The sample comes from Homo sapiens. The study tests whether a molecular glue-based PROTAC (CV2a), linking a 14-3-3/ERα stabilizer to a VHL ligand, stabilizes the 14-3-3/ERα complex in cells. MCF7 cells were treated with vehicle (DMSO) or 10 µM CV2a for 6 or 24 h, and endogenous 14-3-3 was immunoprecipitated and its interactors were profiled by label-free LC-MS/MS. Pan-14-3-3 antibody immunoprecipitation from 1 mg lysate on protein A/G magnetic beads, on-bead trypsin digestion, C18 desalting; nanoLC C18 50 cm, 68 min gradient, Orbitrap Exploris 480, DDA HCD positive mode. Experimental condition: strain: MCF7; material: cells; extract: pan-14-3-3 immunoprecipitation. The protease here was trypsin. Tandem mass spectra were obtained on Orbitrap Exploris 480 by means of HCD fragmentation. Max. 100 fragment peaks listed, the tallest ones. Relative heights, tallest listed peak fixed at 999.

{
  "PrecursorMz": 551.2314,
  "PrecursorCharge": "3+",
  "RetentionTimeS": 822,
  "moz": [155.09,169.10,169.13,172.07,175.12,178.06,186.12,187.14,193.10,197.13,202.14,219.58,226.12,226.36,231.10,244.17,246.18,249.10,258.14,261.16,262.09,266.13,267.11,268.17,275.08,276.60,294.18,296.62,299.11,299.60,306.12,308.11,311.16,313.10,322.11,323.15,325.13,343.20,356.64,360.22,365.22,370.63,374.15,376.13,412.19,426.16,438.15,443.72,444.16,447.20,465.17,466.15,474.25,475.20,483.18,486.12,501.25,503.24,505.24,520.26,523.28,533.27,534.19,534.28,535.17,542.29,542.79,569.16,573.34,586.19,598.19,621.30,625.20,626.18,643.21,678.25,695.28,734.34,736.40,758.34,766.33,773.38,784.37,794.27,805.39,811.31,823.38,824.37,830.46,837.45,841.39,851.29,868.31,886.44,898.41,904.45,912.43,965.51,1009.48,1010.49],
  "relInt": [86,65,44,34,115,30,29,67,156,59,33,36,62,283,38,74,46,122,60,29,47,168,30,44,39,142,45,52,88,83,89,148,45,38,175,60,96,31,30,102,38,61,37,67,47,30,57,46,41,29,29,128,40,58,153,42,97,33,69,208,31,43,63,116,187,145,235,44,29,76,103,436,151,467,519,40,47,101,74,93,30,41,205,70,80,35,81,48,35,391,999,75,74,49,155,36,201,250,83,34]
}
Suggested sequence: [Carbamidomethyl]-QHC[Carbamidomethyl]C[Carbamidomethyl]PAGYTC[Carbamidomethyl]NVK
Chance of being right: 0.50
Next best: QH[Carbamidomethyl]C[Carbamidomethyl]C[Carbamidomethyl]PAGYTC[Carbamidomethyl]NVK (confidence 0.20); something else (confidence 0.30)
These differ only in where the modification sits.
Annotated peaks (best match): 246.18 [y2], 360.22 [y3], 520.26 [y4], 621.30 [y5], 311.16 [y5^2], 784.37 [y6], 841.39 [y7], 912.43 [y8], 1009.48 [y9], 505.24 [y9^2], 323.15 [b2], 483.18 [b3], 643.21 [b4], 322.11 [b4^2], 370.63 [b5^2], 811.31 [b6], 343.20 [y3-NH3], 823.38 [y7-H2O], 824.37 [y7-NH3], 412.19 [y7-H2O^2], 306.12 [b2-NH3], 465.17 [b3-H2O], 466.15 [b3-NH3], 625.20 [b4-H2O], 626.18 [b4-NH3], 313.10 [b4-H2O^2], 794.27 [b6-NH3], 851.29 [b7-NH3], 169.10 [internal PA], 226.12 [internal PAG], 262.09 [internal TC[Carbamidomethyl]], 275.08 [internal C[Carbamidomethyl]N], 374.15 [internal C[Carbamidomethyl]NV], 376.13 [internal TC[Carbamidomethyl]N], 475.20 [internal TC[Carbamidomethyl]NV]